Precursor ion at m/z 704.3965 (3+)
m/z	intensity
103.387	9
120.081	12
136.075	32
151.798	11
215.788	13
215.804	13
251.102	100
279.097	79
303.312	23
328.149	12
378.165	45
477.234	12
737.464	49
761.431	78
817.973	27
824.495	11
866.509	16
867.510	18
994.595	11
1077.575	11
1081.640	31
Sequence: DYVVLPETISKEPLGPVVR
Confidence: 90%
Modified residues: none
Elemental formula: C97H159N23O29
Monoisotopic mass: 2110.1674 Da
Precursor mass error: +0.1 ppm
Matched intensity: 83%
Bond coverage: 8 of 18
Measured neutral mass: 2110.168 Da
Order taken from the database: D1-Y2, P6-I9, P13-R19
Assignments:
ion	m/z
y7	737.464
y8	866.509
y9	994.595
y10	1081.640
y14(2+)	761.431
y15(2+)	817.973
y16(2+)	867.510
b2	279.097
b3	378.165
b4	477.234
a2	251.102
internal PET	328.149
imm(Y)	136.075

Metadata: For digestion, trypsin was used. What were the spectra measured on? Q Exactive HF.